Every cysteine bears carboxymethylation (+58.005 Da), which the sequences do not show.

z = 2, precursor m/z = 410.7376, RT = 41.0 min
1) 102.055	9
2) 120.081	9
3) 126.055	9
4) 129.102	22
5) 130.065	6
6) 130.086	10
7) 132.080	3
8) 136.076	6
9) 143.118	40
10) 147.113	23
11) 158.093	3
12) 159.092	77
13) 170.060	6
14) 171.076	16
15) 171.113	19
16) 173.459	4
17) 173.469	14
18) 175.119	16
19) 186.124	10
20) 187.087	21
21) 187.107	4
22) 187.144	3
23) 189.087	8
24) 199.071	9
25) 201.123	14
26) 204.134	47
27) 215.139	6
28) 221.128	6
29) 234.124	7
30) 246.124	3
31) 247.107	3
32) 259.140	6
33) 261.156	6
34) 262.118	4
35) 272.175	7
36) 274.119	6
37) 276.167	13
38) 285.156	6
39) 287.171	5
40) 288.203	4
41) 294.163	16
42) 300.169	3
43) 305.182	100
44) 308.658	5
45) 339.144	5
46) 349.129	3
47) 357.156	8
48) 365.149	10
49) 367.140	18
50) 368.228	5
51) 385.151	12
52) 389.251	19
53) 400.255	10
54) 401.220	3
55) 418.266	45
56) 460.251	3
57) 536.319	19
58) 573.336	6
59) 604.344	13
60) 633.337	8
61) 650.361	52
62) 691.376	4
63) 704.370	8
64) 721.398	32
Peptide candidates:
- VANFLTR: 99%
Modified residues: none
Molecular formula: C37H61N11O10
Mass error: +0.4 ppm
Intensity explained: 28%
Bond coverage: 6 of 6
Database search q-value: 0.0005
Observed mass: 819.461 Da
Interpreted peaks: immonium F 120.081, a2 143.118, y1-NH3 158.093, b2 171.113, y1 175.119, y2-NH3 259.140, y2 276.167, b3 285.156, y3 389.251, y4 536.319, y5-NH3 633.337, y5 650.361, y6-NH3 704.370, y6 721.398

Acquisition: This sample is of Sus scrofa origin. The sample: material: vocal fold; treatment: decellularized. Enzymatic digestion was performed using trypsin. MS/MS acquired on Orbitrap Fusion.